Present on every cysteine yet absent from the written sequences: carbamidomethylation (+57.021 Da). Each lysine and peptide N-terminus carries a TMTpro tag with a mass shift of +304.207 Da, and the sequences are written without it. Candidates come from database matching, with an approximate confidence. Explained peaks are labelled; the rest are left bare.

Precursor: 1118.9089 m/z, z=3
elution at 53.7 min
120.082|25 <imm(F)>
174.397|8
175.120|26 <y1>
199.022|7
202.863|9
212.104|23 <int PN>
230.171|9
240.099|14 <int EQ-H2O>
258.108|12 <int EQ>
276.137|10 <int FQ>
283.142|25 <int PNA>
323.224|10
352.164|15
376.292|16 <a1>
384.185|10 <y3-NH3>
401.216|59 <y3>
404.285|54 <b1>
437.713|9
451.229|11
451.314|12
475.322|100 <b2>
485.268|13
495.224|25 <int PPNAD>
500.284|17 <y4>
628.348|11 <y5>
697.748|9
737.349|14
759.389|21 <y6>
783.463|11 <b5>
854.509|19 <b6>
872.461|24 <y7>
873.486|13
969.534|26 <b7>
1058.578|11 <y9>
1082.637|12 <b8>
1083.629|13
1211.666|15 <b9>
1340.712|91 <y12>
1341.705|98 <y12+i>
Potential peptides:
#1 VAPPNADLEQEFQDGVPNASVIMQVPER	99%
Mods: only the fixed ones
Elemental formula: C140[13C]7H233N37[15N]2O48S
Matched intensity: 83%
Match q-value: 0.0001
Taxon: Mus musculus
Observed mass: 3353.705 Da
Residues whose order the peaks leave open: P3-N5, Q10-V16, P17-A19, S20-V21, P26-E27

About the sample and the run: The sample under study is from Mus musculus. The peptides result from digestion with trypsin. Measured on Orbitrap Fusion Lumos.